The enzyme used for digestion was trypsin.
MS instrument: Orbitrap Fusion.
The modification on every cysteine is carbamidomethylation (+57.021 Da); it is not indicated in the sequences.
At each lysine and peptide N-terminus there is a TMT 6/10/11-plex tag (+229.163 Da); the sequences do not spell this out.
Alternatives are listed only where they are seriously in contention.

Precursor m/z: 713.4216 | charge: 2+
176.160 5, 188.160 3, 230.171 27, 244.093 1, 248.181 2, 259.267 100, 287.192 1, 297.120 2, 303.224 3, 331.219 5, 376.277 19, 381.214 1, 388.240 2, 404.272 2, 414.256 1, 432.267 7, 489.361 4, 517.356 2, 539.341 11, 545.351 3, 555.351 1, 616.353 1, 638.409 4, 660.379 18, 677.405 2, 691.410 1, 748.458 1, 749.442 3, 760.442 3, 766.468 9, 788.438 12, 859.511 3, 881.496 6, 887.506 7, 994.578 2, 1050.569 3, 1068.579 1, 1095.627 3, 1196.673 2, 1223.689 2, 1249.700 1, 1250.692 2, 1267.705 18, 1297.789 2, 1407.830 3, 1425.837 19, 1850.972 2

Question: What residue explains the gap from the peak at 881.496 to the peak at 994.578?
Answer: Here the gap is 113.082, a match for leucine or isoleucine (L/I) with its residue mass of 113.084.

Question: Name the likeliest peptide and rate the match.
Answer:
* TTIN[Deamidated]QVYK	0.99

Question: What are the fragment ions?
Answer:
whole tag	230.171
a1+	303.224
b1+	331.219
y1+	376.277
a2+	404.272
b2-H2O+	414.256
b2+	432.267
a3+	517.356
y2+	539.341
b3+	545.351
y3+	638.409
b4+	660.379
y4-H2O+	748.458
y4-NH3+	749.442
a5+	760.442
y4+	766.468
b5+	788.438
a6+	859.511
y5+	881.496
b6+	887.506
y6+	994.578
b7+	1050.569
y7+	1095.627
prec+	1425.837